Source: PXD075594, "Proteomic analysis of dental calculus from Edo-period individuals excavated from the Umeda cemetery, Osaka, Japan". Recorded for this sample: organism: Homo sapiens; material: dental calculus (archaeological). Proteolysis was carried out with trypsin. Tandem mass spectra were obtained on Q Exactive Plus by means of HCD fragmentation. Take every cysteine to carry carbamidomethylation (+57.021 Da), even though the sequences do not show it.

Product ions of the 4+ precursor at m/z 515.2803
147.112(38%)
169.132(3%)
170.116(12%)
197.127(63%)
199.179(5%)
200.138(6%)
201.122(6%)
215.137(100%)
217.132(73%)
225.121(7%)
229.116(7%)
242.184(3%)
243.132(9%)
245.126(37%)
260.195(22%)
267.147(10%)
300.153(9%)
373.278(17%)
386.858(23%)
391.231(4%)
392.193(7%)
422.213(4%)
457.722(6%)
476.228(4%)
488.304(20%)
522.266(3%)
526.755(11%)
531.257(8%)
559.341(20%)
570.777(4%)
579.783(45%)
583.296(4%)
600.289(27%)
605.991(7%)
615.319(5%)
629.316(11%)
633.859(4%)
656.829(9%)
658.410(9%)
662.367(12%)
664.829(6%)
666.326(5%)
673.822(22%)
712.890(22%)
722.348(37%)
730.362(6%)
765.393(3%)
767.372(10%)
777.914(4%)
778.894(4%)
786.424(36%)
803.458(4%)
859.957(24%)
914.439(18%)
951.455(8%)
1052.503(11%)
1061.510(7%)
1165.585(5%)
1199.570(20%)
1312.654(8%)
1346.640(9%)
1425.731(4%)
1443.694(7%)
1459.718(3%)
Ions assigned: 147.112: y1, 260.195: y2, 373.278: y3, 488.304: y4, 559.341: y5, 658.410: y6, 633.859: y11(2+), 662.367: y12(2+), 712.890: y13(2+), 786.424: y14(2+), 859.957: y15(2+), 605.991: y16(3+), 243.132: b2, 242.184: y2-18, 777.914: y14-17(2+), 225.121: b2-18, 215.137: a2, 300.153: internal ADL, 392.193: internal PFF
Proposed peptides:
* EIPFFTGHRVTDVADLIK [99%]
Calculated monoisotopic mass: 2057.0946 Da | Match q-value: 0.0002 | Observed mass: 2057.092 Da | Order taken from the database: E1-I2, H8-D12